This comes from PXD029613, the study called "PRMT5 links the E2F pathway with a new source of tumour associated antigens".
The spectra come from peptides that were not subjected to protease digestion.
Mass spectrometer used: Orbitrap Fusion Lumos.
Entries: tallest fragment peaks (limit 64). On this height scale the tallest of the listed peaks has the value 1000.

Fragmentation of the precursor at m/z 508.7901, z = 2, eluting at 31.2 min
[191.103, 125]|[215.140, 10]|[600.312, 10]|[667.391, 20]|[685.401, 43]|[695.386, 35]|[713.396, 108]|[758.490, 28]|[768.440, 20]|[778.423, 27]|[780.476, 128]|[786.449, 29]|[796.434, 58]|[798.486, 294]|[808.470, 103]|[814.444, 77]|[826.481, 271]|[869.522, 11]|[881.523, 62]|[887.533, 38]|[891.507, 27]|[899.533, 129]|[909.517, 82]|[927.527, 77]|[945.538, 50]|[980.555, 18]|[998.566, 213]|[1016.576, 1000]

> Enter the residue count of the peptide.
It contains 9 residues.

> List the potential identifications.
EERKGLITA [98%]

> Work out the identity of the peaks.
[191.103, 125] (y2)|[215.140, 10] (?)|[600.312, 10] (b5)|[667.391, 20] (?)|[685.401, 43] (a6)|[695.386, 35] (b6-18)|[713.396, 108] (b6)|[758.490, 28] (y7)|[768.440, 20] (?)|[778.423, 27] (?)|[780.476, 128] (?)|[786.449, 29] (?)|[796.434, 58] (?)|[798.486, 294] (a7)|[808.470, 103] (b7-18)|[814.444, 77] (?)|[826.481, 271] (b7)|[869.522, 11] (y8-18)|[881.523, 62] (?)|[887.533, 38] (y8)|[891.507, 27] (?)|[899.533, 129] (a8)|[909.517, 82] (b8-18)|[927.527, 77] (b8)|[945.538, 50] (?)|[980.555, 18] (?)|[998.566, 213] (?)|[1016.576, 1000] (precursor)

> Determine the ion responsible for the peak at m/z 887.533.
The ion y8 gives the peak at m/z 887.533; it corresponds to the last 8 residues (ERKGLITA), charge 1+.